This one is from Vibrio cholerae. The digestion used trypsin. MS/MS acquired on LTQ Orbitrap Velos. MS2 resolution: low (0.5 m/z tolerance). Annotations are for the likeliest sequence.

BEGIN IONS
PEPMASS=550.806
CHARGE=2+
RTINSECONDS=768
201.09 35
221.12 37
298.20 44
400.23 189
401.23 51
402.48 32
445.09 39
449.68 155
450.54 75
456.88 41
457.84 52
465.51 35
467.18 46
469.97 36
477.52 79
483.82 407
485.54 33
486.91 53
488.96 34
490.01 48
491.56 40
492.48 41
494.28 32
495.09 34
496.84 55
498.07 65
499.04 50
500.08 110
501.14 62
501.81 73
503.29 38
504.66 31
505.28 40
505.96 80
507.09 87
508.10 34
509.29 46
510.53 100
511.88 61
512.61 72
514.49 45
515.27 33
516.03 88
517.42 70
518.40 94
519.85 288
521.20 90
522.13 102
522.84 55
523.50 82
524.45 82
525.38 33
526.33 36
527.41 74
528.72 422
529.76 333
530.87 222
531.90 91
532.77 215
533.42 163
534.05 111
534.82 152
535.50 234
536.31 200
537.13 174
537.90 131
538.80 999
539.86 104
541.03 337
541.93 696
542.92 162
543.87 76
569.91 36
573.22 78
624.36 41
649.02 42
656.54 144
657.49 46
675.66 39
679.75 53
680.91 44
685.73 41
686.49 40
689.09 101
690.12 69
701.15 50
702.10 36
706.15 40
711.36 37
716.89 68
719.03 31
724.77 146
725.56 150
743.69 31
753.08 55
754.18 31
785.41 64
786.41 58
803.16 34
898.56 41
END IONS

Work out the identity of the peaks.
precursor-18^2 541.93; y(4) 528.72; y(3) 400.23; y(5) 656.54; y(3) isotope 401.23; y(5) isotope 657.49; b(3)-18 298.20

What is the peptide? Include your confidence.
TTLEQKPQR (secure)

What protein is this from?
Iron(III) ABC transporter periplasmic iron-compound-binding protein (yclQ, A0A0H6TUM9), residues 62 to 70 (other genes whose proteins hold it: 5).